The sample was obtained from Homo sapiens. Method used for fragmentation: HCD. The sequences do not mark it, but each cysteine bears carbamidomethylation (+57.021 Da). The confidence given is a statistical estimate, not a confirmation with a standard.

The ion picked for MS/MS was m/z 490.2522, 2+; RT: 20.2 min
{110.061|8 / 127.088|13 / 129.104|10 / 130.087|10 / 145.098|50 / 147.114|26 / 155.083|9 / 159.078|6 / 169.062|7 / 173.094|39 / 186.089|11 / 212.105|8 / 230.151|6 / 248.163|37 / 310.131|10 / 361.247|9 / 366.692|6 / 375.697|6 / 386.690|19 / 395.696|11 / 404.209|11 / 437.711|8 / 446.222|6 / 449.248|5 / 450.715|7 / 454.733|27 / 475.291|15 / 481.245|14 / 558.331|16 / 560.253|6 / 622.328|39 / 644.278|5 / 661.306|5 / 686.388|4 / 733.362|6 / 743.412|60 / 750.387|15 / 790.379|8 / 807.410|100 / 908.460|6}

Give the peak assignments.
y1-H2O = 129.104 | y1-NH3 = 130.087 | a2 = 145.098 | y1 = 147.114 | b2-H2O = 155.083 | int(TG) = 159.078 | b2 = 173.094 | int(GQ) = 186.089 | b3-H2O = 212.105 | y2-H2O = 230.151 | y2 = 248.163 | y3 = 361.247 | y6-H2O 2+ = 366.692 | y6 2+ = 375.697 | y7-NH3 2+ = 395.696 | y7 2+ = 404.209 | y8-NH3 2+ = 446.222 | y8 2+ = 454.733 | y4 = 475.291 | precursor-H2O 2+ = 481.245 | y5-CH4SO = 558.331 | y5 = 622.328 | y6-CH4SO = 686.388 | y6-NH3 = 733.362 | y7-CH4SO = 743.412 | y6 = 750.387 | y7-NH3 = 790.379 | y7 = 807.410 | y8 = 908.460

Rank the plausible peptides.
{"ATGQM(+15.99)NLTK": "very strong"}